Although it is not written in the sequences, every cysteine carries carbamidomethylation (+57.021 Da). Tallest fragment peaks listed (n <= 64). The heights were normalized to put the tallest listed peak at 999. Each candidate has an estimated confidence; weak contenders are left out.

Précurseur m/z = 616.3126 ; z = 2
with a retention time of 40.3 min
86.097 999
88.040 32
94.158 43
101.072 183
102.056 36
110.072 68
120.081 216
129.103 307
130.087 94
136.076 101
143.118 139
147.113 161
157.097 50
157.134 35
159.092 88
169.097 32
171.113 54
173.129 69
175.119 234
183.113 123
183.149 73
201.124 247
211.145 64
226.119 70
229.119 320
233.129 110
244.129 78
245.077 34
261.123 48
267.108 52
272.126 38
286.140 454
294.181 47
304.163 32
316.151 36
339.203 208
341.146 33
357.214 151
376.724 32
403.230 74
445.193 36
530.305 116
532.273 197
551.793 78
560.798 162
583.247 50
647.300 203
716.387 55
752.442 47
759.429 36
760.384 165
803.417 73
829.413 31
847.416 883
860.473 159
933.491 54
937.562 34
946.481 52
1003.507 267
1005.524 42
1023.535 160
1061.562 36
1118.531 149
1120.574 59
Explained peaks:
175.12	y1 +R
304.16	y2 +E
403.23	y3 +V
532.27	y4 +E
647.30	y5 +D
760.38	y6 +L
847.42	y7 +S
946.48	y8 +V
1003.51	y9 +G
1118.53	y10 +D
229.12	b2 +LD
286.14	b3 +G
829.41	y7-H2O
201.12	a2
129.10	internal-GV-CO
157.10	internal-GV
226.12	internal-GVS-H2O
244.13	internal-GVS
245.08	internal-DE
272.13	internal-DGV
316.15	internal-SLD
357.21	internal-GVSL
445.19	internal-SLDE
86.10	immonium L/I
88.04	immonium D
102.06	immonium E
Candidate sequences:
- LDGVSLDEVER: 0.99
Molecular formula: C51H86N14O21
Theoretical neutral mass: 1230.6092 Da
Error: +1.2 ppm
Matched intensity: 62%
Cleavages seen: 10 of 10
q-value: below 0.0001
Neutral mass: 1230.611 Da
Residues whose order the peaks leave open: none

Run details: Proteins were digested with trypsin. How were the ions fragmented? By HCD.